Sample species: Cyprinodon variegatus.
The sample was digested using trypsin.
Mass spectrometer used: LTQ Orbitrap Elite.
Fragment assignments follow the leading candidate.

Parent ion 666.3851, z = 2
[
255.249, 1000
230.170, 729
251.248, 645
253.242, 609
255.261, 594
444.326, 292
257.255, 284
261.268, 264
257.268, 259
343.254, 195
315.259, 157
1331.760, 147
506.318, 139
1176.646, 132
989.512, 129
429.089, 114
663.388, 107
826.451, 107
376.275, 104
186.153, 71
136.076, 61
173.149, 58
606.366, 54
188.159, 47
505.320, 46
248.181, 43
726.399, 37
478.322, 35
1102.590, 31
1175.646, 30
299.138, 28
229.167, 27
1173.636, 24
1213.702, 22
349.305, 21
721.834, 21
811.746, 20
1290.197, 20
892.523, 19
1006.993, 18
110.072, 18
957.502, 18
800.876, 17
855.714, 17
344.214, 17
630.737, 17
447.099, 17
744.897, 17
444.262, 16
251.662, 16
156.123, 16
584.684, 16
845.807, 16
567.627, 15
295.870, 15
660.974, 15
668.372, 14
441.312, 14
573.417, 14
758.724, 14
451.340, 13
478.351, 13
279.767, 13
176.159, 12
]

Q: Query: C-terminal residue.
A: Lysine, K.

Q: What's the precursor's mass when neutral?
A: (m/z − 1.00728) × 2 = 1330.756 Da.

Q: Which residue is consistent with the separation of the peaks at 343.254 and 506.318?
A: For a gap of 163.064, the match is tyrosine (Y), with residue mass 163.063.

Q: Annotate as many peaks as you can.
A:
y1 376.275
y2 505.320
y3 606.366
y4 663.388
y5 826.451
y6 989.512
b1 343.254
b2 506.318
b4 726.399
a1 315.259
a2 478.322
prec 1331.760
Y immonium 136.076
whole tag 230.170

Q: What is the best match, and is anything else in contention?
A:
1. [+229.1629]-IYYGTEK[+229.1629]	0.99

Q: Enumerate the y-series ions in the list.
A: y1, y2, y3, y4, y5 and y6.

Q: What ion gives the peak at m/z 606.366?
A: m/z 606.366 is labelled y3, which refers to the last 3 residues (TEK), charge 1+.